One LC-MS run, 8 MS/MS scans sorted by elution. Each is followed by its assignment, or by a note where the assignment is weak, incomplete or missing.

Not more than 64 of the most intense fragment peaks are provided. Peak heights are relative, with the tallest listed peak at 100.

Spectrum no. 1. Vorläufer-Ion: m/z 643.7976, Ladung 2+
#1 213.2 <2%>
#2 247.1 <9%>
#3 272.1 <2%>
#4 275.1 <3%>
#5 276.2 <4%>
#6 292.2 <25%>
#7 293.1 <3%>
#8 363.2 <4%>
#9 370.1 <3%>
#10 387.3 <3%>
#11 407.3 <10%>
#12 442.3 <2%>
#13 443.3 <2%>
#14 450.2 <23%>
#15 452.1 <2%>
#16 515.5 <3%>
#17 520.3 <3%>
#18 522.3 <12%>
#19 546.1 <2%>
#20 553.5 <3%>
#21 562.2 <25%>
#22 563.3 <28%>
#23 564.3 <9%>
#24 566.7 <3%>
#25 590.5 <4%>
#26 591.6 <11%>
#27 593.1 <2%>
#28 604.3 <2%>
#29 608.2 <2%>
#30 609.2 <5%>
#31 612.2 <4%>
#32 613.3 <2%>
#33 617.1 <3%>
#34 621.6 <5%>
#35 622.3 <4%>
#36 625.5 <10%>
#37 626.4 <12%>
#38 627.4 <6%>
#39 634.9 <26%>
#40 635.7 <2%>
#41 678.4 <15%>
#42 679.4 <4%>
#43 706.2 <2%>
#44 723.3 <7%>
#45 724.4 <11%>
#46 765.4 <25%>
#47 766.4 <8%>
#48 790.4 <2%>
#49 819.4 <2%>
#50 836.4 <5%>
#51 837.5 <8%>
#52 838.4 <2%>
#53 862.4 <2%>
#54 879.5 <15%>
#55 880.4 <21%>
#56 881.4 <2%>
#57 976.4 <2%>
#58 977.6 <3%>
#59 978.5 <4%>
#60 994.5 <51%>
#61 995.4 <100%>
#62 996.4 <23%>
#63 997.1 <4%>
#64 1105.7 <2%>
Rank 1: YKN[+0.9840]N[+0.9840]SDISSTR
Assignment confidence: high, 98%
Runners-up: none
Elemental formula: C52H83N15O23 | Calculated monoisotopic mass: 1285.5786 Da | Error: +1.6 ppm | From protein: Immunoglobulin heavy constant mu (IGHM, P01871)
Peak annotations: 275.1 is b2-NH3, 276.2 is y2, 292.2 is b2, 363.2 is y3, 407.3 is b3, 450.2 is y4, 522.3 is b4, 562.2 is y10(2+), 563.3 is y5, 564.3 is y5 13C, 609.2 is b5, 634.9 is prec-H2O(2+), 678.4 is y6, 679.4 is y6 13C, 724.4 is b6, 765.4 is y7, 766.4 is y7 13C, 819.4 is b7-H2O, 837.5 is b7, 838.4 is b7 13C, 862.4 is y8-H2O, 880.4 is y8, 881.4 is y8 13C, 977.6 is y9-H2O, 978.5 is y9-NH3, 994.5 is b9-NH3, 995.4 is y9, 996.4 is y9 13C

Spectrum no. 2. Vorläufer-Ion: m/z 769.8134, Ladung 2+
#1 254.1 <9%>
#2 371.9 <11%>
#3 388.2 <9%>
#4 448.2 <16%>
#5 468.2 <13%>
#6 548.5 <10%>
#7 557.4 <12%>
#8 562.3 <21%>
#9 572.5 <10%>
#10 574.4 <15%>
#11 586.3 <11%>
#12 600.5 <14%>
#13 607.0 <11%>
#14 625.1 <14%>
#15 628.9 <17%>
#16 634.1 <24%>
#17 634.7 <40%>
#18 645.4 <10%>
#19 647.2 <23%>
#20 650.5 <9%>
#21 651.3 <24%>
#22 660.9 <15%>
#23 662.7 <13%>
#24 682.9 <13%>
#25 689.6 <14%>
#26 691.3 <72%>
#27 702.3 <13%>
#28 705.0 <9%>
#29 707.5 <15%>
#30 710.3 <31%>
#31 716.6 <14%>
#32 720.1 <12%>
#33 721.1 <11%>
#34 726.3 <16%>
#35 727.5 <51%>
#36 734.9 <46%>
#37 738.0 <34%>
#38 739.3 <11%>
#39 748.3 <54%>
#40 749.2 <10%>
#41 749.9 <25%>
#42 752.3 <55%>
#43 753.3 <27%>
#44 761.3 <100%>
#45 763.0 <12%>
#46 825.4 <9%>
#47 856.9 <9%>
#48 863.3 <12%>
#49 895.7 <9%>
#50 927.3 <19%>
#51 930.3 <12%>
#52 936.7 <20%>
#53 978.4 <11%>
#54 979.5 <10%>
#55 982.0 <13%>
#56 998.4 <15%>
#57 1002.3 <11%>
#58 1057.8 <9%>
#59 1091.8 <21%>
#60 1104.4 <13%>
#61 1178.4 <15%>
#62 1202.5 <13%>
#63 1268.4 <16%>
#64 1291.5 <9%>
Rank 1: ASIC[+57.0215]EDDWNSGER
Assignment confidence: high, 99%
Runners-up: none
Elemental formula: C61H91N19O26S | Calculated monoisotopic mass: 1537.6103 Da | Error: +1.2 ppm | From protein: Immunoglobulin heavy constant mu (IGHM, P01871)
Peak annotations: 254.1 is b3-H2O, 448.2 is y4, 562.3 is y5, 634.7 is y10(2+), 748.3 is y6, 749.2 is y6 13C, 761.3 is prec-H2O(2+), 863.3 is y7, 978.4 is y8, 1178.4 is b10

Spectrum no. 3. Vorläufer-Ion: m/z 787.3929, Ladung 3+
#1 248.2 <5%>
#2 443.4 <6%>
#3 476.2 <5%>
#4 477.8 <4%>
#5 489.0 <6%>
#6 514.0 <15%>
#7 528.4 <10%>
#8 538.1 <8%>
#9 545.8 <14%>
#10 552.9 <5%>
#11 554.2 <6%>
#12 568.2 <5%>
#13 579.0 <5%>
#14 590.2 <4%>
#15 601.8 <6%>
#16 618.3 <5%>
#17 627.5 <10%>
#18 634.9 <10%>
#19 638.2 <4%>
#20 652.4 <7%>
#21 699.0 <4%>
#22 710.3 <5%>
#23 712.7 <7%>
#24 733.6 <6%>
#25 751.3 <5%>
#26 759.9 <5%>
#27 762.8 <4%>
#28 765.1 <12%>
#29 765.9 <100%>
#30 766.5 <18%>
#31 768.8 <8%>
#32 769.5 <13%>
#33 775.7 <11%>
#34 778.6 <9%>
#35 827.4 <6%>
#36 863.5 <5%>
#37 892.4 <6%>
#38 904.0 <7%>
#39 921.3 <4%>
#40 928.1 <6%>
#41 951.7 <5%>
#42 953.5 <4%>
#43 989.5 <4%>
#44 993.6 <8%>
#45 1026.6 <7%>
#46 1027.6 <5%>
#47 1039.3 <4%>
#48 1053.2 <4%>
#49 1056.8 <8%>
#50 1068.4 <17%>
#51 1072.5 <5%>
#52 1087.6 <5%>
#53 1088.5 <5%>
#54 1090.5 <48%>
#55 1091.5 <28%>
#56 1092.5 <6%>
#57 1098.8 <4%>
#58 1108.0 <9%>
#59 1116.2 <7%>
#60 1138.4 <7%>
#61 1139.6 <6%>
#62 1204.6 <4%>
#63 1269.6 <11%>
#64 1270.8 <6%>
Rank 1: GQPREPQVYTLPPSREEM[+15.9949]TK isolated at M+1
Assignment confidence: medium, 80%
Runners-up: none
Peak annotations: 248.2 is y2, 528.4 is b9(2+), 545.8 is y9(2+), 568.2 is b5, 579.0 is b10(2+), 775.7 is b14(2+) or y13-NH3(2+), 892.4 is b8, 993.6 is y8, 1039.3 is y17(2+), 1056.8 is b18(2+), 1072.5 is y9-H2O, 1087.6 is y18(2+), 1090.5 is y9, 1091.5 is y9 13C, 1269.6 is b11

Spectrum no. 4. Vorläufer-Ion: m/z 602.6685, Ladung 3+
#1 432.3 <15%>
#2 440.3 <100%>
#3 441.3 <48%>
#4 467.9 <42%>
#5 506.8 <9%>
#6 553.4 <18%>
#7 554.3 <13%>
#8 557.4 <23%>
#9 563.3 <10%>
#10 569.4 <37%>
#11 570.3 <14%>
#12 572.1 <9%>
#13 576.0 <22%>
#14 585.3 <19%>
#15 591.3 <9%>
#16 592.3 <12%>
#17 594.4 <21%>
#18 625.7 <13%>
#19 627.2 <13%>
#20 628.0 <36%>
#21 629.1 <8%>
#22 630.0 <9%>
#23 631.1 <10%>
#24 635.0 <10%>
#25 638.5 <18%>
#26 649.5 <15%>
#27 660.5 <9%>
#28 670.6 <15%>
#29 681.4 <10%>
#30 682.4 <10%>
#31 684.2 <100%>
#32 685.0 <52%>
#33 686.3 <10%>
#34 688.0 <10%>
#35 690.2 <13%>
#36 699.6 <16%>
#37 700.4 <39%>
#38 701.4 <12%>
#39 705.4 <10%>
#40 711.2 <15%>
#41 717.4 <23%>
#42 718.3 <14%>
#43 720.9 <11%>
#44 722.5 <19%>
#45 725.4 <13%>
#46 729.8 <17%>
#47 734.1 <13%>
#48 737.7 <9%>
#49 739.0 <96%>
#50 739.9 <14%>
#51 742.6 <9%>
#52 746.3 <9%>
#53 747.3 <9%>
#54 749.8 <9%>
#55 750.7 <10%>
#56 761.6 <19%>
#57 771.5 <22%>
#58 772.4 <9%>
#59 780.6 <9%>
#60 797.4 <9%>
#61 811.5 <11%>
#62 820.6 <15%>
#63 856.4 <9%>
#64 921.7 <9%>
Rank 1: AKELQQLELAQIQHR isolated at M+1
Assignment confidence: low, 40%
Runners-up: AKELQQ[+0.9840]LELAQIQHR, very low, 30%; AKELQ[+0.9840]QLELAQIQHR, very low, 5%; AKELQQLELAQ[+0.9840]IQHR, very low, 5%
Peak annotations (best match): 440.3 is y3, 553.4 is y4, 681.4 is y5, 682.4 is y11(2+), 739.0 is y12(2+), 811.5 is b7

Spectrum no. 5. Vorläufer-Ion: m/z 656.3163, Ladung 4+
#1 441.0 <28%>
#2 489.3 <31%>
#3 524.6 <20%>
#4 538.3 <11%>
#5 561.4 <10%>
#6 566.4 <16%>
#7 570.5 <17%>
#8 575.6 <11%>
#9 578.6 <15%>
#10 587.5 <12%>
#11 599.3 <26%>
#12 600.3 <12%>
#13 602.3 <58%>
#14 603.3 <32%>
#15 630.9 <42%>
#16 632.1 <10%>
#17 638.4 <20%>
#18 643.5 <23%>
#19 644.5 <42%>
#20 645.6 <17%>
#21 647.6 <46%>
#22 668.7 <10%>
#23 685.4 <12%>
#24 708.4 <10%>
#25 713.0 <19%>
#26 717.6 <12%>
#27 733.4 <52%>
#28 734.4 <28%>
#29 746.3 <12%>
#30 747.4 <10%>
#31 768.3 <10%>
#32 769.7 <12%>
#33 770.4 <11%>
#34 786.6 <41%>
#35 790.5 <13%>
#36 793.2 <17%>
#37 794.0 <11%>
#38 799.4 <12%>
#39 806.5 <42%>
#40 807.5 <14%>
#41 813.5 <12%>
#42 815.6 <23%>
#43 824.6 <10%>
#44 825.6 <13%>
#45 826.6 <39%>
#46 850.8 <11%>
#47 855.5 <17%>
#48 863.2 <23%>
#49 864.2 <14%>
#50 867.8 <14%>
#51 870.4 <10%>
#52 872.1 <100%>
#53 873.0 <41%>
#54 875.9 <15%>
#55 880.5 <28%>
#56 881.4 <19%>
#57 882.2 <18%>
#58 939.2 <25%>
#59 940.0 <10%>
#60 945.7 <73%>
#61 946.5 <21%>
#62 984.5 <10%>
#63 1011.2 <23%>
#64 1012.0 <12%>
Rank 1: HGIQYFN[+0.9840]NNTQHSSLFMLNEVK
Assignment confidence: very low, 30%
Runners-up: HGIQ[+0.9840]YFNNNTQHSSLFMLNEVK, very low, 25%; HGIQYFNNNTQ[+0.9840]HSSLFMLNEVK, very low, 15%; HGIQYFNN[+0.9840]NTQHSSLFMLNEVK, very low, 15%
From protein: Kininogen-1 (KNG1, P01042)
Peak annotations (best match): 489.3 is y4, 599.3 is b5, 600.3 is b5 13C, 602.3 is y5, 630.9 is b16(3+), 733.4 is y6, 734.4 is y6 13C, 806.5 is b14-H2O(2+), 815.6 is b14(2+) or y14-H2O(2+), 824.6 is y14(2+), 872.1 is b15(2+), 880.5 is y7, 939.2 is y16(2+), 945.7 is b16(2+), 1011.2 is b17(2+)

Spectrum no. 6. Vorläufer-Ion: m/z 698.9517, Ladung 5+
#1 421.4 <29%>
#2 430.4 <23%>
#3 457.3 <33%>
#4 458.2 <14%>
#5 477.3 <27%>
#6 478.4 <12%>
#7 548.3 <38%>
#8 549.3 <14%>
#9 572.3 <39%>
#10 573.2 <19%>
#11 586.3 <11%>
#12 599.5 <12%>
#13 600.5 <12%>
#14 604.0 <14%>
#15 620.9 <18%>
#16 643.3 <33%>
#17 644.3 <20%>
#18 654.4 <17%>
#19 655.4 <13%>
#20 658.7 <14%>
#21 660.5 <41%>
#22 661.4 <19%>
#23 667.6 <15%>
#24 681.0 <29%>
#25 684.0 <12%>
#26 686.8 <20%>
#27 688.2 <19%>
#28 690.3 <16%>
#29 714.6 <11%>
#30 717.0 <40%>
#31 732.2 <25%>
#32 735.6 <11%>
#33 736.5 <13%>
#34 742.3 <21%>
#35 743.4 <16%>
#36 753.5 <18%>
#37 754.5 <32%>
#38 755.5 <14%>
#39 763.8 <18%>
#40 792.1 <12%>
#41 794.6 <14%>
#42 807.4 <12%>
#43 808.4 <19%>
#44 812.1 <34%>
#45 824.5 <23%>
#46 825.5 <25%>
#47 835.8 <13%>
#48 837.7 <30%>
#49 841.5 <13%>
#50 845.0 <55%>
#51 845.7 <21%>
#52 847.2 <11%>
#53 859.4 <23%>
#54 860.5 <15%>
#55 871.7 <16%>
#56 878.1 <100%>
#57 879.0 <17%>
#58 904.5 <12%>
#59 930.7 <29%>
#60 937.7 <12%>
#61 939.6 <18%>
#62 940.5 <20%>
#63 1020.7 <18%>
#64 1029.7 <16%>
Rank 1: HTTC[+57.0215]NHVVEQLLPTSAWGTHYVVPTLASQSR isolated at M+1
Assignment confidence: low, 50%
Runners-up: HTTC[+57.0215]N[+0.9840]HVVEQLLPTSAWGTHYVVPTLASQSR, very low, 5%
Peak annotations (best match): 477.3 is y4, 478.4 is y4 13C, 548.3 is y5, 549.3 is y5 13C, 604.0 is b10(2+), 660.5 is b11(2+), 717.0 is b12(2+), 812.1 is b21(3+), 845.0 is b22(3+), 859.4 is y8 or b15(2+), 878.1 is b23(3+) or y16-H2O(2+), 930.7 is y17(2+), 1029.7 is y19(2+)

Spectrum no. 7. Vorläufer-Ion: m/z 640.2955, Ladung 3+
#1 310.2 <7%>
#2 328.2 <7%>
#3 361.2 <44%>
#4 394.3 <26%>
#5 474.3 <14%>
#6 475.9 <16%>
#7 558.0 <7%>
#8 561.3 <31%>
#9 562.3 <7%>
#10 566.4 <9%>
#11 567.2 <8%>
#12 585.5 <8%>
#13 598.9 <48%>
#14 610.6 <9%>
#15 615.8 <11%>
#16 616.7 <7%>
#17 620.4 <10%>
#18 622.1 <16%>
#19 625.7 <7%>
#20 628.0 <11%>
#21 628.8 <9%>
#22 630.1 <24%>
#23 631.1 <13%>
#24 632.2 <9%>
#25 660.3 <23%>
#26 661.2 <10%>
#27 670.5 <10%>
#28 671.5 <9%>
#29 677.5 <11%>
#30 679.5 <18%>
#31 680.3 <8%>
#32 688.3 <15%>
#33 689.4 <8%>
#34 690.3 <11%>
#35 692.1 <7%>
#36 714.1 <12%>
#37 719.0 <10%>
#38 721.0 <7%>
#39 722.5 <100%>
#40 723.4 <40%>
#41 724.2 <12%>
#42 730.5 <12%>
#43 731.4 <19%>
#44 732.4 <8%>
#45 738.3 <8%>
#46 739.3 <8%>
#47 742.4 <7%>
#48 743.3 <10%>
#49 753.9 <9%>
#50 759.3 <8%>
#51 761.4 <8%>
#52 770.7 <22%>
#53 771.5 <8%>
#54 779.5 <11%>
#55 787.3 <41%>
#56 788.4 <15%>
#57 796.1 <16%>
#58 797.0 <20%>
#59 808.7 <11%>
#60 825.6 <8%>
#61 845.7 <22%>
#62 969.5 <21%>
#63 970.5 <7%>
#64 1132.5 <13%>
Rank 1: YYPLGEVFYPGPECER
Assignment confidence: fairly high, 85%
Runners-up: none
Elemental formula: C90H123N19O26S | Calculated monoisotopic mass: 1917.8607 Da | Error: +2.0 ppm | From protein: IgGFc-binding protein (FCGBP, Q9Y6R7)
Peak annotations: 394.3 is y7(2+), 475.9 is y8(2+), 558.0 is b9-H2O(2+), 598.9 is y10(2+), 615.8 is b10(2+), 690.3 is y6, 692.1 is y12(2+), 787.3 is y7, 788.4 is y7 13C, 797.0 is y14(2+), 808.7 is b14(2+), 969.5 is b8, 970.5 is b8 13C, 1132.5 is b9

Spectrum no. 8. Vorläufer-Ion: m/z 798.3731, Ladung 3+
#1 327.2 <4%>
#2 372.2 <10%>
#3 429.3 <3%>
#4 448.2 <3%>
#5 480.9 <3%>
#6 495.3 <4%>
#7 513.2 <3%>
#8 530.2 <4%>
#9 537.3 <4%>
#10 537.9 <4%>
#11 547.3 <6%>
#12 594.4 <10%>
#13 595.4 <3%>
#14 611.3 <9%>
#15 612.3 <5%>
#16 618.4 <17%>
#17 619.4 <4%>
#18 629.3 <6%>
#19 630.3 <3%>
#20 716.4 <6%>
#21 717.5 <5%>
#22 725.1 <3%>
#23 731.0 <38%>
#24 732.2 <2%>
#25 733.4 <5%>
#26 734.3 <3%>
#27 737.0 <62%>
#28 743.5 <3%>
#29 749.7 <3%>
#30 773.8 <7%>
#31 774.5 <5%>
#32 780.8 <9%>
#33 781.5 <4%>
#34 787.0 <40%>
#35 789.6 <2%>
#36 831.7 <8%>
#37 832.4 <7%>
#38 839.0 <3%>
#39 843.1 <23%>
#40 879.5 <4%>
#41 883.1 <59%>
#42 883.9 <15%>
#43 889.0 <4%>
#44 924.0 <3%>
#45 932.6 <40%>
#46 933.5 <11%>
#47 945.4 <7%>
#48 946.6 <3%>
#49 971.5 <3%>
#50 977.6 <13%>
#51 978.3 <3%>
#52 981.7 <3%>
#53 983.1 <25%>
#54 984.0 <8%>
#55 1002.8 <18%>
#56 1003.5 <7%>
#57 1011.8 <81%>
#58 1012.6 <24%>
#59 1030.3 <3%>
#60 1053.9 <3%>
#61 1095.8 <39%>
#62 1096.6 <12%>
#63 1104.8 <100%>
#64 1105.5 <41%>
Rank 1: QWGTVC[+57.0215]DDGWDIKDVAVLC[+57.0215]R
Assignment confidence: high, 99%
Runners-up: none
Elemental formula: C103H157N29O33S2 | Calculated monoisotopic mass: 2392.0940 Da | Error: +1.4 ppm | From protein: CD5 antigen-like (CD5L, O43866)
Peak annotations: 372.2 is b3, 448.2 is y3, 547.3 is y4, 594.4 is b10-H2O(2+), 618.4 is y5, 619.4 is y5 13C, 716.4 is y12(2+), 781.5 is b13(2+), 839.0 is b14(2+), 924.0 is b16(2+), 1002.8 is y17-H2O(2+), 1011.8 is y17(2+)

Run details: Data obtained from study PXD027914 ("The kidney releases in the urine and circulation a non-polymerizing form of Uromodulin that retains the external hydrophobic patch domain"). Species sampled: Homo sapiens. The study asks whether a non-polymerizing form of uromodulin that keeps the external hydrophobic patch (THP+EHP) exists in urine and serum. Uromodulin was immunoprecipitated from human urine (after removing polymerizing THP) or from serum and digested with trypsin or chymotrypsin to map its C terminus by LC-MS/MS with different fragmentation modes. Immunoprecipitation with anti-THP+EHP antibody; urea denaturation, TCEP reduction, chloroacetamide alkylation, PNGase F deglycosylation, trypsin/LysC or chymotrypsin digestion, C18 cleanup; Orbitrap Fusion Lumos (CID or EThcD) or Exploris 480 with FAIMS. Sample conditions: method: Orbitrap Fusion Lumos, trypsin digest, CID. Proteins were cut into peptides with trypsin. MS/MS fragmentation: CID. Fragment tolerance: 0.5 m/z.